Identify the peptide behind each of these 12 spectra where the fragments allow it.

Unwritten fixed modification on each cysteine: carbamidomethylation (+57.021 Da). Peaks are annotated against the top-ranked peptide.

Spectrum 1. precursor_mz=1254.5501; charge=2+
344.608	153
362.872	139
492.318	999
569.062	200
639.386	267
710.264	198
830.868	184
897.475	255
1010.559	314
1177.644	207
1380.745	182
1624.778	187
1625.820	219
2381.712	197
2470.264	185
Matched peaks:
m/z 492.318: y4
m/z 1010.559: y8
m/z 639.386: y5
m/z 897.475: y7
m/z 1380.745: y11
Leading candidate: ELSEES[+79.9663]EDEELQLEEFPMLK[+4.0251] [about even]; or ELS[+79.9663]EESEDEELQLEEFPMLK[+4.0251] [about even]
The fragments leave the site open.

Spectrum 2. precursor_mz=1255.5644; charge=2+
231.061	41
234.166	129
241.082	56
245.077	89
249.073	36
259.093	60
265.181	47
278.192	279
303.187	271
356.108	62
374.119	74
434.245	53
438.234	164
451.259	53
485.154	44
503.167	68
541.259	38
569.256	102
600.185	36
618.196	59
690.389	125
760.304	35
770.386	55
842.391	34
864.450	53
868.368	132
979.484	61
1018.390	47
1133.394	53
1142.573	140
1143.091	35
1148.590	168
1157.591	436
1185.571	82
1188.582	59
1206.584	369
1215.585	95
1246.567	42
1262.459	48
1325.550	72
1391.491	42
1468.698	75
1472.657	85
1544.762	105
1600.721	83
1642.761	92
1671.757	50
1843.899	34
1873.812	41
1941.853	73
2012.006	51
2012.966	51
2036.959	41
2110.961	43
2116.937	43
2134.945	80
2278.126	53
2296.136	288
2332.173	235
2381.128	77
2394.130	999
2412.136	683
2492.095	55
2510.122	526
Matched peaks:
m/z 2510.122: precursor
m/z 1206.584: precursor-H3PO4++
m/z 278.192: y2
m/z 303.187: b3-H3PO4
m/z 868.368: b8
m/z 234.166: b2
m/z 569.256: b5
m/z 1642.761: y16
m/z 1185.571: y11
m/z 2134.945: b22-H3PO4
m/z 1468.698: y14
m/z 1325.550: b13
m/z 770.386: b8-H3PO4
m/z 434.245: y4-H3PO4
m/z 1246.567: precursor-H2O++
m/z 541.259: a5
m/z 842.391: y8
m/z 1843.899: y19-H3PO4
Leading candidate: R[+6.0201]AS[+79.9663]PAPSDSSPGEPFVGGPVSS[+79.9663]PR[+6.0201] [more likely than not]; or R[+6.0201]AS[+79.9663]PAPSDSSPGEPFVGGPVS[+79.9663]SPR[+6.0201] [less likely]
The fragments leave the site open.

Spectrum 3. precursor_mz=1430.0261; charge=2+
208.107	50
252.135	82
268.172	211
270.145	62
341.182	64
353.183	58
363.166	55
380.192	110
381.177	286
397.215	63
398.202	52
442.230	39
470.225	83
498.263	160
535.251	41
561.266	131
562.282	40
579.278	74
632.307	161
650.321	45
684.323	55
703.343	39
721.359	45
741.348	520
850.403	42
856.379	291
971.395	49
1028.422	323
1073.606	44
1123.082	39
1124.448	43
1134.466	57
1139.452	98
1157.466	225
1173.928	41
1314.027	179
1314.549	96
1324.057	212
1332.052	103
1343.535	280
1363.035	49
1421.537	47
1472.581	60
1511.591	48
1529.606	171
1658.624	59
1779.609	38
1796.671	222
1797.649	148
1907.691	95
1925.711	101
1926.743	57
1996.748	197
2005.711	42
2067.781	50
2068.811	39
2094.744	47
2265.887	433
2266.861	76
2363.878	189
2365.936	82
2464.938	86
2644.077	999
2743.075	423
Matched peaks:
m/z 741.348: y7
m/z 1028.422: y10
m/z 856.379: y8
m/z 381.177: b4-NH3
m/z 1343.535: y13
m/z 1157.466: y11
m/z 268.172: y2
m/z 2363.878: y23-H3PO4
m/z 1529.606: y15
m/z 498.263: y4
m/z 380.192: b4-H2O
m/z 1139.452: y11-H2O
m/z 2464.938: y24-H3PO4
m/z 470.225: int PTAAE
m/z 252.135: int PAT-H2O
m/z 2266.861: y22-H3PO4
m/z 579.278: b6-NH3
m/z 341.182: int PTAA
m/z 397.215: y3
m/z 270.145: int PAT
m/z 1472.581: y14
m/z 1658.624: y16
m/z 684.323: y6
m/z 398.202: b4
m/z 208.107: b2-H2O
m/z 971.395: y9
m/z 1511.591: y15-H2O
m/z 1421.537: precursor-NH3++
m/z 2094.744: y20-H3PO4
m/z 721.359: b8-NH3
m/z 650.321: b7-NH3
m/z 850.403: b9-NH3
Leading candidate: QPATPTAAES[+79.9663]S[+79.9663]EGEGEEGDDGGETESR[+6.0201] [almost certain]
Bonds covered: 14 of 26

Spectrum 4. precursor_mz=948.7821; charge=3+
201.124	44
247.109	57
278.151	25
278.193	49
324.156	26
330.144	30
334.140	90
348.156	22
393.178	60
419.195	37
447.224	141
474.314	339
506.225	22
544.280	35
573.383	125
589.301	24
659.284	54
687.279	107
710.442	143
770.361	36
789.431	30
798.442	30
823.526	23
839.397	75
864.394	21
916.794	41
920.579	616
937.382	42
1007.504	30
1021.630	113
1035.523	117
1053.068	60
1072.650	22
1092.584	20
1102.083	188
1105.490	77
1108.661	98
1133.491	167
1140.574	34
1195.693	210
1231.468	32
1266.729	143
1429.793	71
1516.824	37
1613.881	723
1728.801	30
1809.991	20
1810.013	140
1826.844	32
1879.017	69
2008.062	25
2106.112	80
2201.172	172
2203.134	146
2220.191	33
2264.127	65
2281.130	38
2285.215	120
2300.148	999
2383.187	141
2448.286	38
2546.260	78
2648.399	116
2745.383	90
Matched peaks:
m/z 2300.148: y21
m/z 1613.881: y15
m/z 920.579: y8
m/z 474.314: y4
m/z 1195.693: y11
m/z 1133.491: b10-H3PO4
m/z 710.442: y6
m/z 1266.729: y12
m/z 447.224: b4-H3PO4
m/z 2383.187: y22-H3PO4
m/z 573.383: y5
m/z 1021.630: y9
m/z 687.279: int PPES[+79.9663]PV
m/z 1108.661: y10
m/z 2546.260: y23-H3PO4
m/z 1429.793: y13
m/z 1879.017: y18-H3PO4
m/z 1053.068: y20-H3PO4++
m/z 278.193: y2
m/z 201.124: b2
m/z 419.195: int PSYA
m/z 1516.824: y14
m/z 544.280: b5-H3PO4
m/z 1231.468: b10
m/z 330.144: int PSY-H2O
m/z 798.442: y15-H2O++
m/z 324.156: int PPE
m/z 2008.062: y19-H3PO4
m/z 823.526: y7
m/z 348.156: int PSY
m/z 506.225: int PSYAS
m/z 1809.991: y17
Leading candidate: ISYT[+79.9663]PPES[+79.9663]PVPSYASSTPLHVPVPR[+6.0201] [almost certain]
Bonds covered: 16 of 24

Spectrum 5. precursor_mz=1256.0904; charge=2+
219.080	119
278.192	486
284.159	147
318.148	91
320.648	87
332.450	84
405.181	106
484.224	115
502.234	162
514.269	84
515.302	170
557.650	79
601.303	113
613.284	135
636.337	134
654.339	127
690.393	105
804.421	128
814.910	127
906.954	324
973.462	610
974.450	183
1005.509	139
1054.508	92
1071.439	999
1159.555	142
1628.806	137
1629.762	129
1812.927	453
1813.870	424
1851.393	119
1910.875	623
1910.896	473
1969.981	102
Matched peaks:
m/z 1071.439: y9
m/z 1910.875: y18
m/z 973.462: y9-H3PO4
m/z 278.192: y2
m/z 906.954: y18-H3PO4++
m/z 515.302: y5-H3PO4
m/z 502.234: b5
m/z 284.159: int VSP
m/z 1159.555: y11-H3PO4
m/z 1628.806: y16-H3PO4
m/z 613.284: y5
m/z 814.910: y16-H3PO4++
m/z 219.080: b2
m/z 484.224: b5-H2O
m/z 601.303: b6
m/z 405.181: b4
m/z 318.148: b3
Leading candidate: SMVSPVPSPTGTISVPNSCPAS[+79.9663]PR[+6.0201] [highly likely]
Bonds covered: 8 of 23
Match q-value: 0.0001

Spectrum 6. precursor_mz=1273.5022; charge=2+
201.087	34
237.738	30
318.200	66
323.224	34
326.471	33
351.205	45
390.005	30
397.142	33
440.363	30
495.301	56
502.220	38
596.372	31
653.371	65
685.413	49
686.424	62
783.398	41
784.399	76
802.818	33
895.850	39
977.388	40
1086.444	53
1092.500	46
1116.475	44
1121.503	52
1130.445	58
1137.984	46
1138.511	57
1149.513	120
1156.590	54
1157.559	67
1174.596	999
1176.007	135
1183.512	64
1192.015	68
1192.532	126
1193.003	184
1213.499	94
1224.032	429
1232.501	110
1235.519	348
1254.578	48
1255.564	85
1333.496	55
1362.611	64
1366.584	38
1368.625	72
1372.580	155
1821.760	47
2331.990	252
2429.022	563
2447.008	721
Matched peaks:
m/z 1235.519: y11-H3PO4
m/z 1372.580: y12-H3PO4
m/z 1149.513: b10-CH4SO
m/z 1213.499: b10
m/z 1333.496: y11
m/z 977.388: b8
m/z 323.224: y3
m/z 201.087: b2
Leading candidate: AELEEM[+15.9949]EEVHPS[+79.9663]DEEEEDATK[+4.0251] [more likely than not]; or AELEEM[+15.9949]EEVHPSDEEEEDAT[+79.9663]K[+4.0251] [less likely]
The fragments leave the site open.

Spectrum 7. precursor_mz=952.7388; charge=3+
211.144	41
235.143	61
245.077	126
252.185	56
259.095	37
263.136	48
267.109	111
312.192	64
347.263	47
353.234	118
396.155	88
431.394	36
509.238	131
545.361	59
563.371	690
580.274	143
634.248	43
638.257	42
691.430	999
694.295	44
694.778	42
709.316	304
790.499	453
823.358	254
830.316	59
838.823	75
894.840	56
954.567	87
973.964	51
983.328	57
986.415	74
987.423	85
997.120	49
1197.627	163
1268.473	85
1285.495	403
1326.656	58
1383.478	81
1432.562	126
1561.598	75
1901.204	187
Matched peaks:
m/z 691.430: y7
m/z 563.371: y5
m/z 790.499: y8
m/z 1285.495: b11-H3PO4
m/z 709.316: b6
m/z 823.358: b7
m/z 1197.627: y11
m/z 580.274: b5
m/z 509.238: b4
m/z 245.077: int ED
m/z 1432.562: b12-H3PO4
m/z 353.234: y3
m/z 267.109: b2
m/z 396.155: b3
m/z 987.423: b8 13C
m/z 1383.478: b11
m/z 1561.598: b13-H3PO4
m/z 838.823: b14-H3PO4++
m/z 986.415: b8
m/z 312.192: int PLT
m/z 545.361: y5-H2O
m/z 252.185: y2
m/z 211.144: int PL
m/z 259.095: int EE
Leading candidate: HEELAENYS[+79.9663]DDFEDEYVGAPLTTK[+4.0251] [almost certain]
Bonds covered: 14 of 23
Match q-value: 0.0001

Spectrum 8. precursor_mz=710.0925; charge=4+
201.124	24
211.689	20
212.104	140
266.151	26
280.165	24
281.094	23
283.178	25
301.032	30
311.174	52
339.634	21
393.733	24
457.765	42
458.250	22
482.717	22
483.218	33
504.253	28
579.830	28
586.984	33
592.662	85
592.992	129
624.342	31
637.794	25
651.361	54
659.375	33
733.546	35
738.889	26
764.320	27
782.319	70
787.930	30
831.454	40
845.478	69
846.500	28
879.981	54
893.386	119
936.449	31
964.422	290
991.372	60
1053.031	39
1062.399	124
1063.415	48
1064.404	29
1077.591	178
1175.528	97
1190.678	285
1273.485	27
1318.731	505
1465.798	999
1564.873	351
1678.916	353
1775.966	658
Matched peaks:
m/z 1465.798: y12
m/z 1775.966: y15
m/z 1318.731: y11
m/z 1678.916: y14
m/z 1564.873: y13
m/z 964.422: b9-H3PO4
m/z 1190.678: y10
m/z 1077.591: y9
m/z 212.104: int PN
m/z 592.992: y15+++ 13C
m/z 1062.399: b9
m/z 893.386: b8-H3PO4
m/z 1175.528: b11-H3PO4
m/z 592.662: y15+++
m/z 991.372: b8
m/z 651.361: y11-NH3++
m/z 879.981: y15-NH3++
m/z 311.174: int PNV
m/z 457.765: y8++
m/z 831.454: y14-NH3++
m/z 1053.031: y18++
m/z 624.342: y6
m/z 504.253: b5-H3PO4
m/z 1273.485: b11
m/z 637.794: b12-H3PO4++
m/z 280.165: b3-H2O
m/z 393.733: y7++
m/z 201.124: b2
m/z 482.717: b9-H3PO4++
Leading candidate: SLPS[+79.9663]HMEEAPNVFQLYQR[+6.0201]PTSASR[+6.0201] [about even]; or S[+79.9663]LPSHMEEAPNVFQLYQR[+6.0201]PTSASR[+6.0201] [about even]
The fragments leave the site open.

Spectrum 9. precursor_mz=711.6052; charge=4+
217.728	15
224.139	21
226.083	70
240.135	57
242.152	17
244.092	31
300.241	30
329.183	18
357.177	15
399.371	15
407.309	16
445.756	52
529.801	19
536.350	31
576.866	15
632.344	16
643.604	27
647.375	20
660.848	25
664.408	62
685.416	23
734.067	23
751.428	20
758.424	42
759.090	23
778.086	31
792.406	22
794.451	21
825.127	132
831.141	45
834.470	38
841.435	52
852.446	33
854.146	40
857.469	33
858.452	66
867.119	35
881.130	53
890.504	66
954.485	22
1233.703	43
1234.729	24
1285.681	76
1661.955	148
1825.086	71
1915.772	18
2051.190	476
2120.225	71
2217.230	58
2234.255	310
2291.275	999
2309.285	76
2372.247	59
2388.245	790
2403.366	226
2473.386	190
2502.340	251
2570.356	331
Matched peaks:
m/z 2291.275: y20-H3PO4
m/z 2051.190: y17
m/z 2234.255: y19-H3PO4
m/z 2502.340: y21
m/z 1825.086: y15
m/z 2120.225: y18-H3PO4
m/z 890.504: y7
m/z 664.408: y5
m/z 2372.247: y20-NH3
m/z 445.756: y7++
m/z 1233.703: y10
m/z 536.350: y4
m/z 244.092: b3-H3PO4
m/z 778.086: y19+++
m/z 407.309: y3
m/z 357.177: b4-H3PO4
Leading candidate: S[+79.9663]SSLGNS[+79.9663]PER[+6.0201]GPLR[+6.0201]PFVPEQELLR[+6.0201] [about even]; or SS[+79.9663]SLGNS[+79.9663]PER[+6.0201]GPLR[+6.0201]PFVPEQELLR[+6.0201] [less likely]; or SSS[+79.9663]LGNS[+79.9663]PER[+6.0201]GPLR[+6.0201]PFVPEQELLR[+6.0201] [less likely]
The fragments leave the site open.

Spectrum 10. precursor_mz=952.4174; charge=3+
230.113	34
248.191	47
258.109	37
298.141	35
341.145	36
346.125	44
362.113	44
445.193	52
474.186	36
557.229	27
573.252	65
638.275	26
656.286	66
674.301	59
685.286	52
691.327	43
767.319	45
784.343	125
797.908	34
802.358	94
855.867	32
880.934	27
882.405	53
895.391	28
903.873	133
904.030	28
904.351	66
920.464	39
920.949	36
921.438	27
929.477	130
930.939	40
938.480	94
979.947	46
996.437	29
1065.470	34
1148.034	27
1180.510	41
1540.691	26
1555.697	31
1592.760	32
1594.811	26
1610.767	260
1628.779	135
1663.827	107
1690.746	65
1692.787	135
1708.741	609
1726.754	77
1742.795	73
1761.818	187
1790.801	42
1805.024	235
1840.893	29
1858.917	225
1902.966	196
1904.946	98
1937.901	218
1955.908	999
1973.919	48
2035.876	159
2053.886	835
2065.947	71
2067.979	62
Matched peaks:
m/z 1955.908: y20-H3PO4
m/z 2053.886: y20
m/z 1761.818: y18-H3PO4
m/z 2035.876: y20-H2O
m/z 1692.787: y17
m/z 784.343: b7-H2O
m/z 802.358: b7
m/z 656.286: b6-H2O
m/z 573.252: b5
m/z 674.301: b6
m/z 445.193: b4
m/z 248.191: y2
m/z 362.113: int PPS[+79.9663]
m/z 346.125: int SEE
m/z 258.109: int EQ
m/z 474.186: int SEEQ
m/z 298.141: b3-H2O
m/z 797.908: y17-H3PO4++
m/z 230.113: int QT
m/z 1594.811: y17-H3PO4
Leading candidate: VSEEQTQPPS[+79.9663]PAGAGMSTAMGR[+6.0201]SPS[+79.9663]PK[+4.0251] [about even]; or VSEEQTQPPS[+79.9663]PAGAGMSTAMGR[+6.0201]S[+79.9663]PSPK[+4.0251] [less likely]; or VSEEQTQPPS[+79.9663]PAGAGMS[+79.9663]TAMGR[+6.0201]SPSPK[+4.0251] [less likely]
The fragments leave the site open.

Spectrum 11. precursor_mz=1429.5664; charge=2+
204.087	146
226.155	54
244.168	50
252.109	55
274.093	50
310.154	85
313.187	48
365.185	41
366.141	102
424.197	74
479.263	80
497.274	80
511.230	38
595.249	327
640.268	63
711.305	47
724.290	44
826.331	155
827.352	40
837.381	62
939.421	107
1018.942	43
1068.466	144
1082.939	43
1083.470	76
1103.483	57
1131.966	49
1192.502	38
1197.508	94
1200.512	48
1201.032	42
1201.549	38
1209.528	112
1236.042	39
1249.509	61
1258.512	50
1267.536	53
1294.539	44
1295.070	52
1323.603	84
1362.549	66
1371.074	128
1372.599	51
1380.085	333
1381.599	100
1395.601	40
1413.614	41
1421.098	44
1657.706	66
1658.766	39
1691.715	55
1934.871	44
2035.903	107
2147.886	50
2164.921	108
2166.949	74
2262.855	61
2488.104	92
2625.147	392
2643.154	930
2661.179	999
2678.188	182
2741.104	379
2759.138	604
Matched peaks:
m/z 1380.085: precursor-H3PO4++
m/z 595.249: y5
m/z 826.331: b8
m/z 1068.466: b10
m/z 2164.921: b19-H3PO4
m/z 2035.903: b18-H3PO4
m/z 939.421: b9
m/z 1197.508: b11
m/z 310.154: b3
m/z 497.274: y5-H3PO4
m/z 424.197: b4
m/z 640.268: b6
m/z 837.381: y7
m/z 2262.855: b19
m/z 1103.483: y9
m/z 1691.715: y14-H3PO4
m/z 226.155: y2-H2O
m/z 244.168: y2
m/z 1258.512: b22-H3PO4++
m/z 1131.966: b19++
m/z 313.187: y3-H3PO4
m/z 711.305: b7
m/z 724.290: y6
m/z 1413.614: b13-H3PO4
m/z 511.230: b5
Leading candidate: TAHNSEADLEES[+79.9663]FNEHELEPSS[+79.9663]PK selected as M+1 [highly likely]; or TAHNSEADLEES[+79.9663]FNEHELEPS[+79.9663]SPK selected as M+1 [less likely]
The fragments leave the site open.
Bonds covered: 14 of 23

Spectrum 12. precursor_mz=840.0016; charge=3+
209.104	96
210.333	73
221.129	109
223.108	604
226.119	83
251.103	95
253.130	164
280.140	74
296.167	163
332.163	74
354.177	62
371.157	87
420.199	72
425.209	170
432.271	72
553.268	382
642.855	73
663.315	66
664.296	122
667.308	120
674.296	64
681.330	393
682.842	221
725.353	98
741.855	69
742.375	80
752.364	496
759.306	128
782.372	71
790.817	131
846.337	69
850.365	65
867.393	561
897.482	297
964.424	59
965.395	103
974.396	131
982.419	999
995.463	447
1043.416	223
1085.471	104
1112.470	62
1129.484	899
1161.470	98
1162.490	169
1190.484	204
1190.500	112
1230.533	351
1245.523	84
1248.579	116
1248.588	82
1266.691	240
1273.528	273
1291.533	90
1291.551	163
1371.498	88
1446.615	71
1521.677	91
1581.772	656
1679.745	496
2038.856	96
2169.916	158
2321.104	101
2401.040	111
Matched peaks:
m/z 982.419: y8
m/z 1129.484: y9
m/z 223.108: a2
m/z 867.393: y7
m/z 752.364: y6
m/z 681.330: y5
m/z 553.268: y4
m/z 1230.533: y10
m/z 1043.416: b9-H3PO4
m/z 1190.484: b10-H3PO4
m/z 425.209: y3
m/z 296.167: y2
m/z 2169.916: y18-H3PO4
m/z 974.396: b8
m/z 759.306: b6
m/z 664.296: y5-NH3
m/z 1085.471: y18-H3PO4++
m/z 965.395: y8-NH3
m/z 251.103: b2
m/z 1291.533: b11-H3PO4
m/z 1371.498: b11-H2O
m/z 332.163: y5-H2O++
m/z 1446.615: y12-H3PO4
m/z 846.337: b7
m/z 663.315: y5-H2O
m/z 850.365: y7-NH3
m/z 1112.470: y9-NH3
Leading candidate: SYNQEHSQS[+79.9663]FTFDDAQQEDR[+6.0201] [almost certain]
Bonds covered: 13 of 19
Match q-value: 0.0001

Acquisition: The sample was taken from Homo sapiens. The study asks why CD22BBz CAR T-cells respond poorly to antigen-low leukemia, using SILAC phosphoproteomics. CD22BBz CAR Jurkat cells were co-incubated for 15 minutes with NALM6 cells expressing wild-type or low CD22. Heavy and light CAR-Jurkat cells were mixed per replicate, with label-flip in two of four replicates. Protease: trypsin. Instrument for these spectra: Q Exactive HF-X. Where isotope peaks gave a fragment's charge, it was converted to its singly charged m/z.